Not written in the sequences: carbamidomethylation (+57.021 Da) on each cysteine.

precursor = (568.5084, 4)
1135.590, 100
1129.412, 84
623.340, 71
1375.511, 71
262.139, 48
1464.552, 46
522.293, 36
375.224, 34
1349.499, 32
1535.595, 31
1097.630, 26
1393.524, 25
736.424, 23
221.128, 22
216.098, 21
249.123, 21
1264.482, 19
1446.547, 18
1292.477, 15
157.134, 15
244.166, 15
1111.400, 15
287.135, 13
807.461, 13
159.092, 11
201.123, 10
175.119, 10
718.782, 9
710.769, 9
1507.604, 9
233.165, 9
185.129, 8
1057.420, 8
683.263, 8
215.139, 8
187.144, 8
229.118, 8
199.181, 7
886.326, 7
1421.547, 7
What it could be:
1. SQALDAFDGADYTAAITFLDK + a calcium ion in place of two protons (+37.947 Da) (site open) - 0.90
Protein: DnaJ homolog subfamily C member 3 (Dnajc3, Q91YW3)
Taxon: Mus musculus
Precursor neutral mass: 2270.004 Da
Identified fragments:
157.13: internal AL-CO
185.13: internal AL
187.14: internal IT-CO
201.12: internal LD-CO
215.14: internal IT
216.10: b2
221.13: internal TF-CO
229.12: internal LD
249.12: internal TF
262.14: y2
287.14: b3
375.22: y3
522.29: y4
623.34: y5
736.42: y6
807.46: y7
886.33: b8
1111.40: b11-H2O
1129.41: b11
1264.48: a12
1292.48: b12
1375.51: b13-H2O
1393.52: b13
1446.55: b14-H2O
1464.55: b14
1507.60: a15
1535.60: b15

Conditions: The sample originates from Mus musculus. The sample: strain: NOD; material: pancreatic islets. Proteins were subjected to digestion with trypsin. Measured on timsTOF. Note that fragments of known charge are reported as if singly charged.